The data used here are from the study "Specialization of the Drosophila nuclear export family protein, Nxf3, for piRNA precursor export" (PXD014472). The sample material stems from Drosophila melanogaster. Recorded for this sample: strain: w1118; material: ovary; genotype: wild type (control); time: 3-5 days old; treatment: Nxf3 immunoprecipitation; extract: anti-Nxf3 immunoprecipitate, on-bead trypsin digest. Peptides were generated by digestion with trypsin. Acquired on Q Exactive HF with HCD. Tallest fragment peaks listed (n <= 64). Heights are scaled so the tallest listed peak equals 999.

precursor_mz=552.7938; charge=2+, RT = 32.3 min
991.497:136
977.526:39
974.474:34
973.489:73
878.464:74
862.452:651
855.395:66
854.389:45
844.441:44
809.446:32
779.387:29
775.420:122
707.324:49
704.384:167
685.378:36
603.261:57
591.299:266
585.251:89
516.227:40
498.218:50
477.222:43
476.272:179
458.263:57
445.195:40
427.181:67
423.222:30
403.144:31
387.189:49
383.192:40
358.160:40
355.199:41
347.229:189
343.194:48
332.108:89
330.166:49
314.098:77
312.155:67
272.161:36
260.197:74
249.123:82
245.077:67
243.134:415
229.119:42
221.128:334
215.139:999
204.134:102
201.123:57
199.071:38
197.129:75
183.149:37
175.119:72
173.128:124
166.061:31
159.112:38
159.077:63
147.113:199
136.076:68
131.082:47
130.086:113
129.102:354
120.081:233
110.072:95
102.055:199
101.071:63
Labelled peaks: a2 at 215.139; y8 at 862.452; b2 at 243.134; y1-H2O at 129.102; y5 at 591.299; imm E at 102.055; y1 at 147.113; y3 at 347.229; y4 at 476.272; y6 at 704.384; y9 at 991.497; SI-CO internal at 173.128; y7 at 775.420; y1-NH3 at 130.086; DES internal at 332.108; DES-H2O internal at 314.098; y2 at 260.197; y9-H2O at 973.489; DE internal at 245.077; b3-H2O at 312.155; SA internal at 159.077; SI internal at 201.123; y4-H2O at 458.263; b3 at 330.166; SAID internal at 387.189; SA-CO internal at 131.082; y8-H2O at 844.441; ID internal at 229.119; b4-H2O at 383.192; IDE internal at 358.160; IDES internal at 445.195; SAI internal at 272.161; y9-NH3 at 974.474
First choice: LESAIDESIK (very high, 99%)
Mass error: +1.8 ppm
Backbone bonds with an ion: 9 of 9
Protein match: Endoplasmic reticulum chaperone BiP (Hsc70-3, P29844)
Residues whose order the peaks leave open: none